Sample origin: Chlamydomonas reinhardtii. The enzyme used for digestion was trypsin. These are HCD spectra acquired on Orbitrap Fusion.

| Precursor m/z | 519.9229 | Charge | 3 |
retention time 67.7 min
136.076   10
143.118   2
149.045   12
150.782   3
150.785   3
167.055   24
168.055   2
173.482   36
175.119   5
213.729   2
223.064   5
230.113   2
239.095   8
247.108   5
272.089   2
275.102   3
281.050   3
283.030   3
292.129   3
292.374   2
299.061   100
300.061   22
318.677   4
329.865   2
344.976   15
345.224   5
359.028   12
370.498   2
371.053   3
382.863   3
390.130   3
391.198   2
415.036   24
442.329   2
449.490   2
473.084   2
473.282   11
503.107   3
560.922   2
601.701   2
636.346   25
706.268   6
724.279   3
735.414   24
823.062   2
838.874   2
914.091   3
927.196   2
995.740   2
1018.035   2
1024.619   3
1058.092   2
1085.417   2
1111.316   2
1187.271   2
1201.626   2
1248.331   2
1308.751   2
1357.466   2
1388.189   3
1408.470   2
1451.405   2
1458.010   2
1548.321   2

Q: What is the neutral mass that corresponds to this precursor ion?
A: 1556.747 Da. Working: subtract the proton mass 1.00728 from the m/z, then multiply by 3.

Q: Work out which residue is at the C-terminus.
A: Arginine [R].

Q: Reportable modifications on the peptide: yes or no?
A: No, none to report.

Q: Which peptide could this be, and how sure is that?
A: EYDTNTVVYQVAR, 0.99

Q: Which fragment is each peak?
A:
175.119  y1
345.224  y3
473.282  y4
636.346  y5
318.677  y5(2+)
735.414  y6
724.279  b6
275.102  b2-H2O
390.130  b3-H2O
706.268  b6-H2O
391.198  internal VYQ
136.076  imm Y

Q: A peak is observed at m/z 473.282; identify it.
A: The identity of the m/z 473.282 peak is y4: the last 4 residues (QVAR), charge 1+.